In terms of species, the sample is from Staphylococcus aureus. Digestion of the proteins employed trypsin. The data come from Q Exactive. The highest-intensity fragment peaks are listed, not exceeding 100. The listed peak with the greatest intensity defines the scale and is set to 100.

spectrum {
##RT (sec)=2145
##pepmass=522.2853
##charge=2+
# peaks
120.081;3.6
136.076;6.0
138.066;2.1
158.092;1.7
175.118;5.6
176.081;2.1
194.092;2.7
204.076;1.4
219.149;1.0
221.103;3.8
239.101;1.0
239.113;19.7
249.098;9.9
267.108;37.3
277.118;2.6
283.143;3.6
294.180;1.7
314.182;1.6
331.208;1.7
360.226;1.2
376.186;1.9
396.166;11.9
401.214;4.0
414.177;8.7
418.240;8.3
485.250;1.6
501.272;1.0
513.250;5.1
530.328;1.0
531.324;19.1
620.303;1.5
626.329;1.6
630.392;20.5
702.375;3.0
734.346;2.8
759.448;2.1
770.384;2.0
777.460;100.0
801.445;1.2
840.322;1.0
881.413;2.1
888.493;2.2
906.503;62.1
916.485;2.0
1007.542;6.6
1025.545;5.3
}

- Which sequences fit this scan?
  1. HEFVLSGVR [99%]

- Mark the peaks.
  * 120.081 = Imm-F
* 158.092 = y1-NH3
* 175.118 = y1
* 239.113 = a2
* 249.098 = b2-H2O
* 267.108 = b2
* 277.118 = int. EF
* 314.182 = y3-NH3
* 331.208 = y3
* 360.226 = int. FVL
* 376.186 = int. EFV
* 396.166 = b3-H2O
* 401.214 = y4-NH3
* 414.177 = b3
* 418.240 = y4
* 531.324 = y5
* 626.329 = b5
* 630.392 = y6
* 759.448 = y7-H2O
* 770.384 = b7
* 777.460 = y7
* 888.493 = y8-H2O
* 906.503 = y8

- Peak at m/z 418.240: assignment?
  The peak at m/z 418.240 comes from y4, that is, the last 4 residues (SGVR), charge 1+.